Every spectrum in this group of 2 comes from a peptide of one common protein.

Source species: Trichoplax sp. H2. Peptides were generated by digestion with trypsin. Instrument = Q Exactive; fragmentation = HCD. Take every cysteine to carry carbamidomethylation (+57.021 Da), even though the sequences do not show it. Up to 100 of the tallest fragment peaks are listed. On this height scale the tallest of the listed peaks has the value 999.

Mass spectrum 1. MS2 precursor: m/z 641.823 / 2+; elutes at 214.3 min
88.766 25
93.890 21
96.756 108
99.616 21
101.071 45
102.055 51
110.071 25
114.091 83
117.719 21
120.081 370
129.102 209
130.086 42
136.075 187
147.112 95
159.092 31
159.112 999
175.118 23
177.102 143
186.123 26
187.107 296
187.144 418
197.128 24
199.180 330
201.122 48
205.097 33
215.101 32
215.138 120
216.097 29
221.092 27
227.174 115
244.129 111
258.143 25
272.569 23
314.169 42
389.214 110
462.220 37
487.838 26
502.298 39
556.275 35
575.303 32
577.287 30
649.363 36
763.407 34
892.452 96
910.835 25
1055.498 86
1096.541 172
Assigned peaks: y1 +K = 147.112, y3 +NQ = 389.214, y4 +L = 502.298, y5 +F = 649.363, y6 +N = 763.407, y7 +E = 892.452, y9 +GF = 1096.541, b2 +SV = 187.107, b3 +G = 244.129, y1-H2O = 129.102, y1-NH3 = 130.086, y2-NH3 = 258.143, a2 = 159.112, internal GF-CO = 177.102, internal GF = 205.097, Imm-Q = 101.071, Imm-E = 102.055, Imm-F = 120.081
Interpretation: SVGFENFLNQK (0.99)

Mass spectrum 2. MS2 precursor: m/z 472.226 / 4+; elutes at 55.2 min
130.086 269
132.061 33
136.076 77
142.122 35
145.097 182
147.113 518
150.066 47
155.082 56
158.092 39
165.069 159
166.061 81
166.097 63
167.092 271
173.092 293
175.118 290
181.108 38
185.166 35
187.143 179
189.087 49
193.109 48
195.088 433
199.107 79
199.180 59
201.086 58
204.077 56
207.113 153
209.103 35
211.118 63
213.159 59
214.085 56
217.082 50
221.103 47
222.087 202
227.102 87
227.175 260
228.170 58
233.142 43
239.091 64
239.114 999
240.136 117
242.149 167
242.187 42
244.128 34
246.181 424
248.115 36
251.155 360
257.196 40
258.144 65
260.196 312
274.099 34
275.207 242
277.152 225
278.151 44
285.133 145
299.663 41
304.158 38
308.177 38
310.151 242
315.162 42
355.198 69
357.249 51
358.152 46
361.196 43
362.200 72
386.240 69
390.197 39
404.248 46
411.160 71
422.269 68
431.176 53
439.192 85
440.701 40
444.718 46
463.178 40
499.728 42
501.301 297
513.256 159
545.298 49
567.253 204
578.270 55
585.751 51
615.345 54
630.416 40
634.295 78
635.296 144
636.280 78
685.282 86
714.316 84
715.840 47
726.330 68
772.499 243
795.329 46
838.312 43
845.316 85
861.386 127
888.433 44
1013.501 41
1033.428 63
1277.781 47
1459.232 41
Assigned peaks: y1 +K = 147.113, y2 +K = 275.207, y3 +E = 404.248, y4 +P = 501.301, y4²⁺ = 251.155, y5 +N = 615.345, y5²⁺ = 308.177, y6³⁺ +D = 244.128, y8 +TG = 888.433, y8²⁺ = 444.718, y9²⁺ +H = 513.256, b2 +TH = 239.114, b3 +A = 310.151, b4 +E = 439.192, b5 +Q = 567.253, b6 +F = 714.316, b7 +F = 861.386, b8²⁺ +H = 499.728, b11²⁺ +TGD = 636.280, y1-NH3 = 130.086, y2-H2O = 257.196, y3-H2O = 386.240, y4-H2O²⁺ = 242.149, y5-NH3²⁺ = 299.663, y10-NH3²⁺ = 578.270, y12-NH3²⁺ = 715.840, b2-H2O = 221.103, a2 = 211.118, internal PEK = 355.198, internal HTGD = 411.160
Interpretation: THAEQFFHTGDNPEKK (0.99)

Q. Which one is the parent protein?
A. 2-oxoglutarate dehydrogenase, mitochondrial (TRIADDRAFT_23841, B3RW26, Trichoplax adhaerens).

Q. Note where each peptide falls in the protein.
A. SVGFENFLNQK (231-241), THAEQFFHTGDNPEKK (357-372).

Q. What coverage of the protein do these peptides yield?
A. Covered: 27 of 988 residues = 3%.